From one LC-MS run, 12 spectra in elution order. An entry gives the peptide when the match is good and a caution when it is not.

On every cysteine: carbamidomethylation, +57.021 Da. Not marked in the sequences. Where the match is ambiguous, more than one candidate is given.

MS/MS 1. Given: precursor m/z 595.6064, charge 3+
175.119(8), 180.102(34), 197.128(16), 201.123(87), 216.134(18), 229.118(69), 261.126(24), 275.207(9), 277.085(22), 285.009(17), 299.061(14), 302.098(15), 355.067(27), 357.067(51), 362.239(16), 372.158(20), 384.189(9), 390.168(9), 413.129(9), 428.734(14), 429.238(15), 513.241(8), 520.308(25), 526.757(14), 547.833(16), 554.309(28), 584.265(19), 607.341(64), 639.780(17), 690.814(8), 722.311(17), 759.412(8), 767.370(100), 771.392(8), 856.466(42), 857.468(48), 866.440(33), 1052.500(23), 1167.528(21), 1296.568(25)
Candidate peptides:
#1 VELM[Oxidation]EN[Deamidated]GEVCSSASKK (99%)
Mass error: +0.3 ppm | Matched intensity: 64% | Precursor neutral mass: 1783.797 Da | Residues whose order the peaks leave open: V1-E2, G7-E8, S12-A13
Labelled peaks: 201.123 [a2], 216.134 [SK internal], 229.118 [b2], 261.126 [LM[Oxidation] internal], 275.207 [y2], 277.085 [M[Oxidation]E internal], 302.098 [EN[Deamidated]G internal], 362.239 [y3], 372.158 [ELM[Oxidation]-H2O internal], 384.189 [y7++], 390.168 [ELM[Oxidation] internal], 520.308 [y5], 526.757 [y10++], 584.265 [y11++], 607.341 [y6], 639.780 [y12-H2O++], 722.311 [y13++], 767.370 [y7], 866.440 [y8], 1052.500 [y10], 1167.528 [y11], 1296.568 [y12]

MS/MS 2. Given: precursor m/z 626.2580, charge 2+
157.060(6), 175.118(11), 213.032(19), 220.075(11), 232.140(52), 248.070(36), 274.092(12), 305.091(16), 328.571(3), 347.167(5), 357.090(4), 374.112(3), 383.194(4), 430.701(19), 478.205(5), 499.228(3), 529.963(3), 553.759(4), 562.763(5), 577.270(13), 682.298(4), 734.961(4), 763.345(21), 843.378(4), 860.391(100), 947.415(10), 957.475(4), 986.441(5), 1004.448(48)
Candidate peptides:
#1 SCGSPGEVMN[Deamidated]GR (99%)
Mass error: -0.4 ppm | Matched intensity: 84% | Precursor neutral mass: 1250.501 Da | Residues whose order the peaks leave open: S1-C2, G6-E7
Labelled peaks: 175.118 [y1], 220.075 [a2], 232.140 [y2], 248.070 [b2], 305.091 [b3], 347.167 [y3], 374.112 [b4-H2O], 383.194 [PGEV internal], 430.701 [y8++], 478.205 [y4], 577.270 [y5], 763.345 [y7], 843.378 [y8-NH3], 860.391 [y8], 947.415 [y9], 986.441 [y10-H2O], 1004.448 [y10]

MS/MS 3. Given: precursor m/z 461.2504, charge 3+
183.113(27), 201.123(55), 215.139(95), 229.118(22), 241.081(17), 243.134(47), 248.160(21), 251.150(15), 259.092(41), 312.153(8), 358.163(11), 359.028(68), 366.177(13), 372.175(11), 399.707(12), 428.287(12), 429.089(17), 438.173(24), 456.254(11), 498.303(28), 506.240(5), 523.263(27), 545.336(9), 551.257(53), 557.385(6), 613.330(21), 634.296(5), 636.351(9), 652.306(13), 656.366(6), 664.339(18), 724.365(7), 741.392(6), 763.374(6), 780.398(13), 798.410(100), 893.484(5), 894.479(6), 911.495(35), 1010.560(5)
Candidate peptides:
#1 LEEVIGQN[Deamidated]HITK (99%)
Mass error: +3.2 ppm | Matched intensity: 68% | Precursor neutral mass: 1380.729 Da | Residues whose order the peaks leave open: L1-E2, H9-I10, T11-K12
Labelled peaks: 201.123 [EV-CO internal], 215.139 [a2], 229.118 [EV internal], 241.081 [EE-H2O internal], 243.134 [b2], 248.160 [y2], 251.150 [HI internal], 259.092 [EE internal], 358.163 [EEV internal], 366.177 [N[Deamidated]HI internal], 372.175 [b3], 399.707 [y7++], 438.173 [GQN[Deamidated]H internal], 456.254 [y8++], 498.303 [y4], 613.330 [y5], 724.365 [y6-NH3], 741.392 [y6], 780.398 [y7-H2O], 798.410 [y7], 893.484 [y8-H2O], 894.479 [y8-H2O isotope], 911.495 [y8], 1010.560 [y9]

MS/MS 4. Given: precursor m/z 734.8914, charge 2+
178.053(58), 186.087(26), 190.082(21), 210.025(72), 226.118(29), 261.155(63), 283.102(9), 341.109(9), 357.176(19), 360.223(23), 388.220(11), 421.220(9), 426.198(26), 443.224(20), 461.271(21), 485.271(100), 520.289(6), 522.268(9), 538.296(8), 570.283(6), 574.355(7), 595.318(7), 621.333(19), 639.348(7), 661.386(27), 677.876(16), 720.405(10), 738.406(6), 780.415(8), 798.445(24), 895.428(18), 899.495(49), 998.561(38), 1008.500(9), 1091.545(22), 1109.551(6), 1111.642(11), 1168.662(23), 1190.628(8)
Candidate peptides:
#1 N[Deamidated]GQGLVTHSLTVNK (80%)
#2 NGQ[Deamidated]GLVTHSLTVNK (10%)
These differ only in where the modification sits.
Precursor neutral mass: 1467.768 Da
Labelled peaks for the first candidate: 186.087 [GQ internal], 261.155 [y2], 283.102 [b3-H2O], 341.109 [b4-NH3], 360.223 [y3], 461.271 [y4], 570.283 [b6], 574.355 [y5], 661.386 [y6], 798.445 [y7], 895.428 [b9], 899.495 [y8], 998.561 [y9], 1008.500 [b10], 1091.545 [b11-H2O], 1109.551 [b11], 1111.642 [y10], 1168.662 [y11], 1190.628 [b12-H2O]

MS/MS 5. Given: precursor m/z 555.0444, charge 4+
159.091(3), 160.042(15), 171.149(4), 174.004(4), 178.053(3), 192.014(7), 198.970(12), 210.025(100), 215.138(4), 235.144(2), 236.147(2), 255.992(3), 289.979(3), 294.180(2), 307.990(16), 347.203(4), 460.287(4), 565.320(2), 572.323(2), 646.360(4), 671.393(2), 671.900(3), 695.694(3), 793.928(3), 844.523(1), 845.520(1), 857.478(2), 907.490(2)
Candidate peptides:
#1 EKLHIVLCMSPVGDAFRSR isolated at M+2 (25%)
Precursor neutral mass: 2216.148 Da (M+2 peak)
Labelled peaks: 565.320 [y4], 907.490 [y8]

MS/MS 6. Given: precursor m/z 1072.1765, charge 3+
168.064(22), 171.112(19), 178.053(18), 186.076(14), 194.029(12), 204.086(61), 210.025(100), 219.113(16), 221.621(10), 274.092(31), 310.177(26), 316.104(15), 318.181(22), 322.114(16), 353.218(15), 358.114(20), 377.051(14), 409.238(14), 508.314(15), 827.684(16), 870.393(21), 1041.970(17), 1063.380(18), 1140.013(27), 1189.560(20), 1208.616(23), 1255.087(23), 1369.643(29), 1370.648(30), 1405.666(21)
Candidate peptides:
#1 VAFSTSLMVNDEHYHLGPFDEN[Deamidated]TTVVYK (60%)
#2 VAFSTSLMVN[Deamidated]DEHYHLGPFDENTTVVYK (15%)
These differ only in where the modification sits.
Precursor neutral mass: 3213.508 Da
Labelled peaks for the first candidate: 171.112 [b2], 310.177 [y2], 318.181 [b3], 409.238 [y3], 508.314 [y4], 1140.013 [y19++], 1189.560 [y20++], 1255.087 [y21++], 1370.648 [y12], 1405.666 [y24++]

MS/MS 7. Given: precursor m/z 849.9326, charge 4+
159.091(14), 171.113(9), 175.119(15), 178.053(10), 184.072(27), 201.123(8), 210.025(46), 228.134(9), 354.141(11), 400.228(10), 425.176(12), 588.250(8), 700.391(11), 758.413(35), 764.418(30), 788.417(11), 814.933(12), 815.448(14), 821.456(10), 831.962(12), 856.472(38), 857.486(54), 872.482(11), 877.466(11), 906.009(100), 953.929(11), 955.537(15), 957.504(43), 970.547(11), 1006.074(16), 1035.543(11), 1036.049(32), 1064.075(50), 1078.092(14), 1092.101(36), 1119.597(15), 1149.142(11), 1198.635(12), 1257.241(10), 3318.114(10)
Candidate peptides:
#1 QQNAYGGFSSTQDTVVALQALALYSTRVYSR isolated at M+2 (55%)
Precursor neutral mass: 3395.701 Da (M+2 peak)
Labelled peaks: 175.119 [y1], 354.141 [b3-NH3], 425.176 [b4-NH3], 588.250 [b5-NH3], 700.391 [y12++], 764.418 [y13++], 856.472 [y15++], 906.009 [y16++], 955.537 [y17++], 1006.074 [y18++], 1198.635 [y10-NH3]

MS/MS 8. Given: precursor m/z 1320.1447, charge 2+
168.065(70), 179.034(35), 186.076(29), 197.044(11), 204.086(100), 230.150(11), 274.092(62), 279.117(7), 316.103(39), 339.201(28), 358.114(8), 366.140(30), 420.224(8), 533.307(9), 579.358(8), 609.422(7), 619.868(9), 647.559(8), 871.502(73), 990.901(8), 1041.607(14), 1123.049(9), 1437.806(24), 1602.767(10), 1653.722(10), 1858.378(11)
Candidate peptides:
#1 FMASMGTNDSASPLWGLPLQLSWK isolated at M+2 (75%)
#2 FMASMGTN[Deamidated]DSASPLWGLPLQLSWK isolated at M+1 (15%)
Either deamidation, or the instrument picked a heavier isotope.
Precursor neutral mass: 2638.275 Da (M+2 peak)
Labelled peaks for the first candidate: 279.117 [b2], 339.201 [PLQ internal], 420.224 [y3], 533.307 [y4], 871.502 [y7], 1041.607 [y9]

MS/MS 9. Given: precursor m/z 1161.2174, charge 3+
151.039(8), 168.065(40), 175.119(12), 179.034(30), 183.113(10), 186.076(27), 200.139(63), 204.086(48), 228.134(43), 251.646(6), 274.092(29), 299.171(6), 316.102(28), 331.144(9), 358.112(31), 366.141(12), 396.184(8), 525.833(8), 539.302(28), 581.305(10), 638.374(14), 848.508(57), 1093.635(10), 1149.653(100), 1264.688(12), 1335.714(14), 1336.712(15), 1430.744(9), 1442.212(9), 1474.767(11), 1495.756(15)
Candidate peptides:
#1 NLGGASVWTLDMDDFSGAFCADGPFPLVNHLR isolated at M+2 (90%)
Matched intensity: 55% | Precursor neutral mass: 3480.630 Da (M+2 peak) | Residues whose order the peaks leave open: N1-L2, G3-F19, G23-F25, P26-L27, N29-L31
Labelled peaks: 175.119 [y1], 200.139 [a2], 228.134 [b2], 299.171 [LGGA internal], 396.184 [b5-NH3], 539.302 [y4], 581.305 [b7-H2O], 638.374 [y5], 848.508 [y7], 1149.653 [y10], 1264.688 [y11], 1335.714 [y12], 1336.712 [y12 isotope], 1495.756 [y13]

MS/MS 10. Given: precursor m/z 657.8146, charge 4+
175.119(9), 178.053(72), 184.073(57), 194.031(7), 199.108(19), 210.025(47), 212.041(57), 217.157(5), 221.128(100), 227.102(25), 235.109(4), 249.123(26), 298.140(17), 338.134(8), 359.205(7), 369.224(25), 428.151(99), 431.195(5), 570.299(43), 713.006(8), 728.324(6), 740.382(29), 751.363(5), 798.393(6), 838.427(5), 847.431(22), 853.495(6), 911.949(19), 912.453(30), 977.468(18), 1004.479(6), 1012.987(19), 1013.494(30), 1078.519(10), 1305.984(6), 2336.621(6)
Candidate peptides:
#1 TFEPEAMEVDAAVYALGLLPNPSR and a calcium ion in place of two protons (+37.947 Da), position not fixed by the fragments (40%)
Precursor neutral mass: 2627.229 Da
Labelled peaks: 175.119 [y1], 221.128 [a2], 249.123 [b2], 298.140 [PEA internal], 359.205 [y3], 431.195 [AMEV internal], 570.299 [y5], 838.427 [y16-H2O++], 847.431 [y16++], 853.495 [y8], 911.949 [y17++], 912.453 [y17++ isotope], 977.468 [y18++], 1004.479 [y19-NH3++], 1012.987 [y19++], 1013.494 [y19++ isotope]

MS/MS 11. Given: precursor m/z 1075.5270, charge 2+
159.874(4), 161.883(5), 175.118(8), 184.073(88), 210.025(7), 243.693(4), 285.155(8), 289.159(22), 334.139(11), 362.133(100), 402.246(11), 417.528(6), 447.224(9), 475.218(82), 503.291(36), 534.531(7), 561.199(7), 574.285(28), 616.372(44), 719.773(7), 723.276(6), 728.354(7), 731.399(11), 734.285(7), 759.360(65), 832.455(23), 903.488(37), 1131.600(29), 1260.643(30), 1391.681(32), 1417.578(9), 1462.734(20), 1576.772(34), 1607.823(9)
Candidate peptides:
#1 TN[Ammonia-loss]YIVNAMEDIATDITLNR (70%)
Precursor neutral mass: 2149.039 Da
Labelled peaks: 175.118 [y1], 285.155 [VNA internal], 289.159 [y2], 334.139 [a3], 362.133 [b3], 402.246 [y3], 447.224 [a4], 475.218 [b4], 503.291 [y4], 574.285 [b5], 616.372 [y5], 731.399 [y6], 759.360 [b7], 832.455 [y7], 903.488 [y8], 1131.600 [y10], 1260.643 [y11], 1391.681 [y12], 1462.734 [y13], 1576.772 [y14]

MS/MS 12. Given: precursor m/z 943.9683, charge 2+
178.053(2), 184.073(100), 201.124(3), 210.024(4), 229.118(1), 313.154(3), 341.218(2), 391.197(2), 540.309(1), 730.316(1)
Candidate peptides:
#1 DLDPDTAMVLINYIFF (55%)
Precursor neutral mass: 1885.922 Da
Labelled peaks: 201.124 [a2], 229.118 [b2], 313.154 [y2]

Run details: Sample: Salmo salar. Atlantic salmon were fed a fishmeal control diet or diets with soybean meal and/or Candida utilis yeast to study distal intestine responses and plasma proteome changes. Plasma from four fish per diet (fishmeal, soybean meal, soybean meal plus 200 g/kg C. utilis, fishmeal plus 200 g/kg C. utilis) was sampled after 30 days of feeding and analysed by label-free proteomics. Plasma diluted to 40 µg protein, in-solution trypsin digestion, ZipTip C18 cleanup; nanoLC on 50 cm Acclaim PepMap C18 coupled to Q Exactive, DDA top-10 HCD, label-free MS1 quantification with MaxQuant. enzyme=trypsin. The peptides were measured on Q Exactive.